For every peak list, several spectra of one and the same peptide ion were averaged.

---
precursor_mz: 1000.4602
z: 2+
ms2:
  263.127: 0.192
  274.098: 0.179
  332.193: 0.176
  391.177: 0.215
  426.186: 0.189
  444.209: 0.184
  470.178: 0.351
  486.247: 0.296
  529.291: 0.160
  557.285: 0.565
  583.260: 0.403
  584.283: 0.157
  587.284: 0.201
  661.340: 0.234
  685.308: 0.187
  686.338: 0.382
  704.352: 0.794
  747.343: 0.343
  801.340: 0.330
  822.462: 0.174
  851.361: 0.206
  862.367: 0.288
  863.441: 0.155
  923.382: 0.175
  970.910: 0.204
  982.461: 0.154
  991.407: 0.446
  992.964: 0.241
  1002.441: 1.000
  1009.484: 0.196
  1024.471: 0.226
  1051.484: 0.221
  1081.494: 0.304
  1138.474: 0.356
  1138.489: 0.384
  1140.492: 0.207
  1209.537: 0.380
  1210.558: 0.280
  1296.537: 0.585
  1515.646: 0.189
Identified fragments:
mz,ion
704.352,b7
1296.537,y12
557.285,b6
991.407,y9
686.338,b7-18
1138.474,y10
747.343,y7
486.247,b5
862.367,y8
391.177,y3
1009.484,b10
274.098,internal-SAD
529.291,a6
Best match: VLSADAFSAFEDAGLDDEK
Chance of being right: 0.99
Other possibilities: none
PTMs: none | Chemical formula: C87H130N20O34 | Calculated monoisotopic mass: 1998.9058 Da | Share of listed intensity explained: 40% | Bond coverage: 8 of 18

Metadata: Sampled organism(s): Zea mays. Which fragmentation method? CID.